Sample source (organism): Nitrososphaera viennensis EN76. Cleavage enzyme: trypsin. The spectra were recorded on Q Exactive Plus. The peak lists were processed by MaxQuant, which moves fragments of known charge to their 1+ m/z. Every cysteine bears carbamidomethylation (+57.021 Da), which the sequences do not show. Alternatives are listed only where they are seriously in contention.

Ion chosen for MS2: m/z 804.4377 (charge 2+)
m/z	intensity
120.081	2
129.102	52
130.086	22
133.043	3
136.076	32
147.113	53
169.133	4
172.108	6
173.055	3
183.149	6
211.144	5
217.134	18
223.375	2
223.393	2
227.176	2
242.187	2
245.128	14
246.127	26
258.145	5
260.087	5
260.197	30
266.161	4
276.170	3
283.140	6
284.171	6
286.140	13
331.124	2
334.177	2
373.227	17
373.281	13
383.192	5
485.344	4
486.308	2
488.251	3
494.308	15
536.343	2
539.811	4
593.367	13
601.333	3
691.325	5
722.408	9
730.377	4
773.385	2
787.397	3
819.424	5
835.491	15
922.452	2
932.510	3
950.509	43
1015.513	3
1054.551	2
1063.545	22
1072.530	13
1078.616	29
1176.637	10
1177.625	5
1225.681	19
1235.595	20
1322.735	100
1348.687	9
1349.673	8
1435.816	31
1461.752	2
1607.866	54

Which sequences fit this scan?
GDLPFKDIEGYLIK
Confidence: high

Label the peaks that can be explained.
Imm-F at 120.081, y(1)-H2O at 129.102, y(1)-NH3 at 130.086, Imm-Y at 136.076, y(1) at 147.113, b(2) at 173.055, int. LP-CO at 183.149, int. LP at 211.144, int. PF-CO at 217.134, int. LI at 227.176, y(2)-H2O at 242.187, int. PF at 245.128, a(3) at 258.145, y(2) at 260.197, int. FK at 276.170, b(3) at 286.140, int. GYL at 334.177, y(3) at 373.281, b(4) at 383.192, int. LPFK at 486.308, int. PFKD at 488.251, y(4) at 536.343, y(9)²⁺ at 539.811, y(5) at 593.367, int. PFKDI at 601.333, y(6) at 722.408, int. PFKDIE at 730.377, b(7) at 773.385, y(7) at 835.491, y(8)-H2O at 932.510, y(8) at 950.509, b(9) at 1015.513, b(10) at 1072.530, y(9) at 1078.616, y(10) at 1225.681, b(11) at 1235.595, y(11) at 1322.735, b(12) at 1348.687, y(12) at 1435.816, b(13) at 1461.752, precursor at 1607.866